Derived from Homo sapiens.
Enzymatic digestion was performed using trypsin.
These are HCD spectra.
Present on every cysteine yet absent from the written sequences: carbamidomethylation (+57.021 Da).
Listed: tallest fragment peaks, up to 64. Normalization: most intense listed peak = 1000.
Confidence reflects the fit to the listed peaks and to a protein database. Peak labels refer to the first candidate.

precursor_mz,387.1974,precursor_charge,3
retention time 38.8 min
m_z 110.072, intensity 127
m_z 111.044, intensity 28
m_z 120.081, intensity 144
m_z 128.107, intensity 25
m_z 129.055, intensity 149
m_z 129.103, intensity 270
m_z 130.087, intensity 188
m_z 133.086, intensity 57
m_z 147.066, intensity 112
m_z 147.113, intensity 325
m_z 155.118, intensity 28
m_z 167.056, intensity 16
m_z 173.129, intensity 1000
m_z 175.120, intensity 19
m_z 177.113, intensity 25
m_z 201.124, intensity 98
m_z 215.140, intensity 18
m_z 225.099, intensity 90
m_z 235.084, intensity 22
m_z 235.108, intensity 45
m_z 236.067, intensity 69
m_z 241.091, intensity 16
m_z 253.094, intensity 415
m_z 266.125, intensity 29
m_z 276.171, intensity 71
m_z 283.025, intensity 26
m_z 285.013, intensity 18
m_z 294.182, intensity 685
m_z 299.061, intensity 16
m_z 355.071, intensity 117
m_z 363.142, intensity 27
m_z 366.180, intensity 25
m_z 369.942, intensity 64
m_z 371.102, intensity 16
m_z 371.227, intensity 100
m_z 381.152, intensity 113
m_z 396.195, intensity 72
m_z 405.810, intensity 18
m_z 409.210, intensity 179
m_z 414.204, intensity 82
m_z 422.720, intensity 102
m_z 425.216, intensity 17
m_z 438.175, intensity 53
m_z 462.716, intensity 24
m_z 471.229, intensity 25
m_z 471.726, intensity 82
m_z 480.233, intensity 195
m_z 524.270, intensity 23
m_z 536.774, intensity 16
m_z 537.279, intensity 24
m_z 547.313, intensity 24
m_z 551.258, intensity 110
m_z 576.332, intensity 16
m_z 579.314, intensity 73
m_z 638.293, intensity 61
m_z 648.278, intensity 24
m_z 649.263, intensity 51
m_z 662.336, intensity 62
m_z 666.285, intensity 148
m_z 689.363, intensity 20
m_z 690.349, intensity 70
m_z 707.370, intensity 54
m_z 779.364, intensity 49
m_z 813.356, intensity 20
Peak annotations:
147.113  y1 +K
294.182  y2 +F
409.210  y3 +N[+0.9840]
579.314  y5 +GI
707.370  y6 +Q
422.720  y7++ +H
480.233  y8++ +D
536.774  y9++ +L
201.124  b2 +SL
638.293  b6
129.103  y1-H2O
130.087  y1-NH3
276.171  y2-H2O
690.349  y6-NH3
414.204  y7-NH3++
471.229  y8-H2O++
173.129  a2
225.099  int(DH-CO)
253.094  int(DH)
266.125  int(HQ)
366.180  int(LDH)
381.152  int(DHQ)
438.175  int(DHQG)
110.072  imm. H
120.081  imm. F
Call: SLDHQGIN[+0.9840]FK [almost certain]
Modifications: deamidation on N8
Formula: C51H78N14O17
Mass error: +3.0 ppm
Explained intensity: 71%
Backbone bonds with an ion: 9 of 9